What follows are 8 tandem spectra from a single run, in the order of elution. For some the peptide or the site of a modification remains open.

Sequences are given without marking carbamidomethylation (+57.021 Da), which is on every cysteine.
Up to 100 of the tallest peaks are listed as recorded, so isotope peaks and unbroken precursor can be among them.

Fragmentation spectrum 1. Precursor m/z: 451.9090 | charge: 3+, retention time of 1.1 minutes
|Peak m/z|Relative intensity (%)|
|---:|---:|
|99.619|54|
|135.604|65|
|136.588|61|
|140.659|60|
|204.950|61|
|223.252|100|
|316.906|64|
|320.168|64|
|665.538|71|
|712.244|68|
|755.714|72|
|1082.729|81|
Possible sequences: unidentified

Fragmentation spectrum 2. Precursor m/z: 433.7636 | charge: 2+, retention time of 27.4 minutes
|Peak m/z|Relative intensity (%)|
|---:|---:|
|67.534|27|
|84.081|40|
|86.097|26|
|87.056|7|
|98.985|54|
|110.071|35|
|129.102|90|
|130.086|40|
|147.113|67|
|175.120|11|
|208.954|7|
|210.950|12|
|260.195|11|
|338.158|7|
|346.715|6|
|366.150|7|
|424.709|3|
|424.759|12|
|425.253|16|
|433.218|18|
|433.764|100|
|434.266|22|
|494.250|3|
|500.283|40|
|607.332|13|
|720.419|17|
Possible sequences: {"GGNHKLLK": 0.80, "none of these": 0.20}
Marked peaks:
* 84.081 = immonium K-NH3
* 86.097 = immonium L/I
* 87.056 = a2+
* 110.071 = immonium H
* 129.102 = y1-H2O+
* 130.086 = y1-NH3+
* 147.113 = y1+
* 260.195 = y2+
* 338.158 = a4+
* 366.150 = b4+
* 424.759 = parent-H2O++
* 425.253 = parent-NH3++
* 433.764 = parent++
* 434.266 = parent++ M+1
* 494.250 = b5+
* 607.332 = b6+
* 720.419 = b7+

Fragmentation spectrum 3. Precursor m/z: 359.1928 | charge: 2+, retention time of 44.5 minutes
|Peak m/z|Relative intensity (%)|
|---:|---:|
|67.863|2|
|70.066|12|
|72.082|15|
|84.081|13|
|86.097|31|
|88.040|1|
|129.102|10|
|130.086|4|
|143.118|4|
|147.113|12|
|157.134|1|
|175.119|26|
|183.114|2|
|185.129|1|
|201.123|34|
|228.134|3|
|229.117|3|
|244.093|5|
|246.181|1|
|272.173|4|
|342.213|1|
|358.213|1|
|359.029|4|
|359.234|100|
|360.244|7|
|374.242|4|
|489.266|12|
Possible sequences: {"DLDGAVK": 0.75, "none of these": 0.25}
Marked peaks:
* 72.082 = immonium V
* 84.081 = immonium K-NH3
* 86.097 = immonium L/I
* 88.040 = a1+
* 129.102 = y1-H2O+
* 130.086 = y1-NH3+
* 147.113 = y1+
* 201.123 = a2+
* 228.134 = int(GAV)
* 229.117 = b2+
* 244.093 = int(DGA)
* 246.181 = y2+
* 374.242 = y4+
* 489.266 = y5+

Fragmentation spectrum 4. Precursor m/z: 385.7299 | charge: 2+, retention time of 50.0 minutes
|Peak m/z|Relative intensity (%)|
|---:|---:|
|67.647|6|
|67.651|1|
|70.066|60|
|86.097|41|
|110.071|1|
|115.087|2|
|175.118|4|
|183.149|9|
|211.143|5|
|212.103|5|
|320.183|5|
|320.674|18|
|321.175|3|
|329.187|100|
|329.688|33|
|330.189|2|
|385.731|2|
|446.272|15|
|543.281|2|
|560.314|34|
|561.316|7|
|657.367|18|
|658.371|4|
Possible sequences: {"LPNGTIR": 0.80, "none of these": 0.20}
Marked peaks:
* 70.066 = immonium P
* 86.097 = immonium L/I
* 175.118 = y1+
* 183.149 = a2+
* 211.143 = b2+
* 212.103 = int(PN)
* 320.183 = y6-H2O++
* 320.674 = y6-NH3++
* 321.175 = y6-NH3++ M+1
* 329.187 = y6++
* 329.688 = y6++ M+1
* 330.189 = y6++ M+2
* 385.731 = parent++
* 446.272 = y4+
* 560.314 = y5+
* 561.316 = y5+ M+1
* 657.367 = y6+
* 658.371 = y6+ M+1

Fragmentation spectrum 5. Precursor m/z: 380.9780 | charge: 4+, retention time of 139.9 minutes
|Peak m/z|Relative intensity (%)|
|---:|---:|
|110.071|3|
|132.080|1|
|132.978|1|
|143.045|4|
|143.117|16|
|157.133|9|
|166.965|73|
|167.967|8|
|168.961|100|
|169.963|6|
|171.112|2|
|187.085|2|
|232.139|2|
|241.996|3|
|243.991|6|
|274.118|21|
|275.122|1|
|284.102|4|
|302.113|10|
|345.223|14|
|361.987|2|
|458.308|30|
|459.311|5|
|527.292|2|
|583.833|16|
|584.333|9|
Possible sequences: {"GLALLDRVGLSAHAK": 0.60, "none of these": 0.40}
Marked peaks:
* 110.071 = immonium H
* 143.117 = a2+
* 171.112 = b2+
* 527.292 = y10++
* 583.833 = y11++
* 584.333 = y11++ M+1

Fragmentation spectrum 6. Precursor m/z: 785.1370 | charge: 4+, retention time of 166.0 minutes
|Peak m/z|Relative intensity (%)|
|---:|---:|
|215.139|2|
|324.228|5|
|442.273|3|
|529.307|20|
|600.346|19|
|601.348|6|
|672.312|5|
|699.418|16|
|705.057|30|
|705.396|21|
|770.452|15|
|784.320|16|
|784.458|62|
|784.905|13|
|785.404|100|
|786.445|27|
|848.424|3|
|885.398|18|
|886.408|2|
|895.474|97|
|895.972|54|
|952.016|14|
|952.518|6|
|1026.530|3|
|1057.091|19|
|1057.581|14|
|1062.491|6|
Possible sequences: {"MQFQHAAAPGLGSEQLSEEGAEVAVASAPVR": 0.60, "none of these": 0.40}
Marked peaks:
* 442.273 = y4+
* 529.307 = y5+
* 600.346 = y6+
* 601.348 = y6+ M+1
* 699.418 = y7+
* 770.452 = y8+
* 848.424 = y17-NH3++
* 885.398 = b8+
* 886.408 = b8+ M+1

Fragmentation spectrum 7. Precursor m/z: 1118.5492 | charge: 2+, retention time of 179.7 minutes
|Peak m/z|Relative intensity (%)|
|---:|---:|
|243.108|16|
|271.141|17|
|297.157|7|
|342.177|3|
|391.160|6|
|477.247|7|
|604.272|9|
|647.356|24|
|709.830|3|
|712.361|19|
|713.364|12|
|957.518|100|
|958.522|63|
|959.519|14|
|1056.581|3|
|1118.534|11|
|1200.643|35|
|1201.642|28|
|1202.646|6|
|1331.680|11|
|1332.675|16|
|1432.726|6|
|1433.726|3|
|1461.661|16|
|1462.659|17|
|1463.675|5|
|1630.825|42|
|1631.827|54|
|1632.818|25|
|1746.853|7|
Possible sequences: unidentified

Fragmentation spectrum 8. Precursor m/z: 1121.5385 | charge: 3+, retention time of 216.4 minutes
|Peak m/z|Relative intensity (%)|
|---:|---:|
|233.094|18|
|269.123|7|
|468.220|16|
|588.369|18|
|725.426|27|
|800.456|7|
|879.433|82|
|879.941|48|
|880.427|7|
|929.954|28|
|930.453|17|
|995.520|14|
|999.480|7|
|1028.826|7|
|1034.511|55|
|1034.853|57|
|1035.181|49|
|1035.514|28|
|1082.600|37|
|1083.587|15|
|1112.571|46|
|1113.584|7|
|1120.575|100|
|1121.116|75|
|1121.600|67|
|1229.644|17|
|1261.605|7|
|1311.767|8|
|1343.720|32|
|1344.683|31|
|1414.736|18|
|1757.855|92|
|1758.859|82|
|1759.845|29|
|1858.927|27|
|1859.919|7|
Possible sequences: {"MEPGNAELSMTVLMTPDMANFSGNVHGGTLLK": 0.75, "MEPGNAQLSMTVLMTPDMANFSGNVHGGTLLK with an M+1 precursor": 0.15}
Different peptides fit this precursor.
Marked peaks, assuming the first:
* 233.094 = a2+
* 269.123 = int(PGN)
* 588.369 = y6+
* 725.426 = y7+
* 879.433 = y17++
* 879.941 = y17++ M+1
* 929.954 = y18++
* 930.453 = y18++ M+1
* 1082.600 = y11+
* 1229.644 = y12+
* 1414.736 = y14+
* 1757.855 = y17+
* 1758.859 = y17+ M+1

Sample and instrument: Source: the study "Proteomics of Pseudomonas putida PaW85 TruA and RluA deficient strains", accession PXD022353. The biological source of the sample is Pseudomonas putida KT2440. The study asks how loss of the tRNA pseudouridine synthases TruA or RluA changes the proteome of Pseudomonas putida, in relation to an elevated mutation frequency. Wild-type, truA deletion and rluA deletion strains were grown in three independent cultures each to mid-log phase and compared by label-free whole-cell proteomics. Recorded for this sample: strain: PaW85 (KT2440 isogenic); material: whole cells; genotype: truA deletion; medium: M9 glucose + casamino acids; time: mid-log phase. Enzymatic digestion was performed using trypsin. Note that the instrument was LTQ Orbitrap XL.